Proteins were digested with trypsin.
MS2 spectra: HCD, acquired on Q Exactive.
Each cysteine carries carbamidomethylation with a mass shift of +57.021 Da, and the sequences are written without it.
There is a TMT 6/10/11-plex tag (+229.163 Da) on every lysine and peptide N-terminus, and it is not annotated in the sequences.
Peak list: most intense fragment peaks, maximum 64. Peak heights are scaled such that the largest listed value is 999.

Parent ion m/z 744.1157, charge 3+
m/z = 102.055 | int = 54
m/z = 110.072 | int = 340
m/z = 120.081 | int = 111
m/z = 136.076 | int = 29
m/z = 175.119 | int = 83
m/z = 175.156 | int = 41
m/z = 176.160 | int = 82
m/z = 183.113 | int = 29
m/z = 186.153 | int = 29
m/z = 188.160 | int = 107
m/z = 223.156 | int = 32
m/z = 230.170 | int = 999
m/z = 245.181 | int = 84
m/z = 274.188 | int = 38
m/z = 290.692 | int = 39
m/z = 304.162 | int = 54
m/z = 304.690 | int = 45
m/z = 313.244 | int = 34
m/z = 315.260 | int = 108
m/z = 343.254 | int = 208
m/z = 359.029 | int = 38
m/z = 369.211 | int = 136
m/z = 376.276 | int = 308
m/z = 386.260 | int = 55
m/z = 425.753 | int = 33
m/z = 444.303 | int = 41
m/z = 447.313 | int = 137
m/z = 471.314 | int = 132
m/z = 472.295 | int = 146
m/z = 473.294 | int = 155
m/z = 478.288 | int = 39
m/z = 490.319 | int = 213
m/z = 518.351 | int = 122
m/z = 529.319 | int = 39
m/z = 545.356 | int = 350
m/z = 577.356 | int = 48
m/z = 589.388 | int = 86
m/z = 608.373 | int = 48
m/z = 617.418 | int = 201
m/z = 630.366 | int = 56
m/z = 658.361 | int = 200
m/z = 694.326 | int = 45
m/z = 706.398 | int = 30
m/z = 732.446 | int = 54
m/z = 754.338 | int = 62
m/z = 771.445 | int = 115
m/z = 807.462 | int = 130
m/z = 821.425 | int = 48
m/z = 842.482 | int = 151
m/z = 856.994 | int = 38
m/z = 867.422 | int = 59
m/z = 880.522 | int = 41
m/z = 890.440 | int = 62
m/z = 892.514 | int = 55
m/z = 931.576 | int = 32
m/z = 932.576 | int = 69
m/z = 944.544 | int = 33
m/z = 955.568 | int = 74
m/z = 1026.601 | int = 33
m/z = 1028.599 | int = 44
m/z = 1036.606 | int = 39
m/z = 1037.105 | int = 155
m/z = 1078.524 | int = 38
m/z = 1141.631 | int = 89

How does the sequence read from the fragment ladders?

The 3+ precursor at m/z 744.1157 corresponds to a neutral mass of 2229.325 Da.

The y ions, taken from the C-terminus, build up from water plus a proton (19.018):
y1 376.276: +357.258 = K(+229.16)
y2 447.313: +71.037 = A
y3 518.351: +71.038 = A
y4 617.418: +99.067 = V
y5 732.446: +115.028 = D
Beyond the last y ion, up to the whole peptide (MH+): 1497.89 = an unread stretch

b series, N-terminal end first, starting from the mass of a proton (1.007):
b1 343.254: +342.247 = L/I with the terminal +229.16
b2 472.295: +129.041 = E
b3 529.319: +57.024 = G
b4 658.361: +129.042 = E
b5 771.445: +113.084 = L/I
b6 842.482: +71.037 = A
b7 955.568: +113.086 = L/I
b8 1026.601: +71.033 = A
b9 1141.631: +115.030 = D

From b 1141.631, y 732.446 and the neutral mass: 357.26 = K(+229.16)

Peptide matched to the spectrum: LEGELALADKDVAAK, computed mass 2229.319 Da. Telling L from I takes more than these masses.

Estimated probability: 99%
Assigned peaks: imm. E at 102.055; whole tag at 230.170; a(1) at 315.260; b(1) at 343.254; y(1) at 376.276; a(2) at 444.303; y(2) at 447.313; b(2) at 472.295; y(3) at 518.351; b(3) at 529.319; y(6)++ at 545.356; y(4) at 617.418; a(4) at 630.366; b(4) at 658.361; y(5) at 732.446; b(5) at 771.445; b(11)++ at 807.462; b(6) at 842.482; b(12)++ at 856.994; b(13)++ at 892.514; y(14)++ at 944.544; b(7) at 955.568; b(8) at 1026.601; b(9) at 1141.631